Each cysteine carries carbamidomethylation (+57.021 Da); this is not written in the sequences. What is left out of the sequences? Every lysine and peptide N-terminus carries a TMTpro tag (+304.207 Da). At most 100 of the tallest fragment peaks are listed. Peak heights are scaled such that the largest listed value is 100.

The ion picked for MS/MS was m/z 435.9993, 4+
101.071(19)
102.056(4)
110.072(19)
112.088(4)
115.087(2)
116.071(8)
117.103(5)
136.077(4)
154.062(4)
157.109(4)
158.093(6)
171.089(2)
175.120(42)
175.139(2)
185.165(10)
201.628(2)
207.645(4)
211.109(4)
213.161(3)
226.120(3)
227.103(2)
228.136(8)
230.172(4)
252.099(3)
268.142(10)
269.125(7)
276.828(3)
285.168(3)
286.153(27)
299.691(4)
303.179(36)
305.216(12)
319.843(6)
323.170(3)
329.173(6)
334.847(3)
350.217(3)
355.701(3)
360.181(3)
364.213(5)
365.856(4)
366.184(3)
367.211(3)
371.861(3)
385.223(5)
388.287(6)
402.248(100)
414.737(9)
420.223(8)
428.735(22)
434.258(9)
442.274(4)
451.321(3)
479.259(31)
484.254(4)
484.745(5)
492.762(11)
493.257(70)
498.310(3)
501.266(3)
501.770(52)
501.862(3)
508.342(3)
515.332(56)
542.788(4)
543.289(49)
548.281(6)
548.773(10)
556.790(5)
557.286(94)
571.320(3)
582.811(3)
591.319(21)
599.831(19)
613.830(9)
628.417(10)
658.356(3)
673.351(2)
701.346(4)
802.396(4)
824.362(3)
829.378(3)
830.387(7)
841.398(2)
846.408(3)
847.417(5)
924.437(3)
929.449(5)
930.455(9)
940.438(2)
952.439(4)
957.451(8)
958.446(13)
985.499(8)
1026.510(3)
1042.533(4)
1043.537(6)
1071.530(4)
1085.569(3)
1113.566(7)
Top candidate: HREEEQLLVQR (0.99)
Modified residues: only the fixed ones
Elemental formula: C68[13C]7H126N22[15N]2O23
Precursor error: +4.5 ppm
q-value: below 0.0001
Organism: Mus musculus
Measured neutral mass: 1739.968 Da
Stretches of unproven order: none
Fragment annotation: {"y1": 175.120, "y2": 303.179, "y3": 402.248, "y3^2": 201.628, "y4": 515.332, "y5": 628.417, "b1": 442.274, "b2^2": 299.691, "b3^2": 364.213, "b4^2": 428.735, "b5": 985.499, "b5^2": 493.257, "b5^3": 329.173, "b6": 1113.566, "b6^2": 557.286, "b6^3": 371.861, "b7^2": 613.830, "y1-H2O": 157.109, "y1-NH3": 158.093, "y2-H2O": 285.168, "y3-NH3": 385.223, "y4-NH3": 498.310, "y7-H2O^2": 434.258, "b3-NH3^2": 355.701, "b4-NH3^2": 420.223, "b5-H2O^2": 484.254, "b5-NH3^2": 484.745, "b6-H2O^2": 548.281, "b6-NH3^2": 548.773, "a6": 1085.569, "internal LV-CO": 185.165, "internal LV": 213.161, "internal VQ": 228.136, "internal RE-H2O": 268.142, "internal RE": 286.153, "imm(Q)": 101.071, "imm(E)": 102.056, "imm(H)": 110.072, "imm(R-NH3)": 112.088, "tag ion": 305.216}

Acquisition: The origin of the sample is Mus musculus. Experimental condition: material: medial prefrontal cortex. Cleavage enzyme: trypsin. Measurements were performed with Orbitrap Fusion Lumos as the instrument.